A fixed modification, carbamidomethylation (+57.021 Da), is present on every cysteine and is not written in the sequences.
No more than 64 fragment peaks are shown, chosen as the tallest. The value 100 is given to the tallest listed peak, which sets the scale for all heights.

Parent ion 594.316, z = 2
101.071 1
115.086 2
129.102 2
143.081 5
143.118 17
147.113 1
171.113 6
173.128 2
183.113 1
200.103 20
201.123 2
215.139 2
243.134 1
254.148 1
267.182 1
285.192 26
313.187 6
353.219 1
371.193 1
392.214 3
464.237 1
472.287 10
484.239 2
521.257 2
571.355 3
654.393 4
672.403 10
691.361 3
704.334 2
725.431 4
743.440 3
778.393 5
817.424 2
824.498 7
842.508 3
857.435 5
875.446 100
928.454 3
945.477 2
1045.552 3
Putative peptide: AAGIPSGLESGTK - very high
Monoisotopic mass: 1186.6194 Da; Share of listed intensity explained: 77%; Backbone bonds with an ion: 8 of 12; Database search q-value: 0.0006; Observed mass: 1186.617 Da; Order taken from the database: G7-L8, S10-T12
Ion assignments:
mz,ion
115.086,a2
129.102,y1-H2O
143.081,b2
143.118,internal GI-CO
147.113,y1
171.113,internal GI
200.103,b3
215.139,internal LE-CO
243.134,internal LE
285.192,a4
313.187,b4
392.214,y4
484.239,internal PSGLE
521.257,y5
691.361,y7
778.393,y8
857.435,y9-H2O
875.446,y9
1045.552,y11

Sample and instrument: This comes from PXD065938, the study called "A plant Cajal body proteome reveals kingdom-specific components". Derived from Nicotiana benthamiana. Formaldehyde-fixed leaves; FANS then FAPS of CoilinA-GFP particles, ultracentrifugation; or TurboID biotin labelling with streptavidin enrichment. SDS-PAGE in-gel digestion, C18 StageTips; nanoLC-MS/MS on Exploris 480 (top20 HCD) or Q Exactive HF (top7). Recorded for this sample: material: leaf nuclear fractions and isolated Cajal bodies; extract: fluorescence-activated sorted nuclei and particles, crosslink reversed; method: label-free, Orbitrap Exploris 480, top20 HCD; pooled peak list. Digest: trypsin. The peak lists were processed by MaxQuant, which moves fragments of known charge to their 1+ m/z.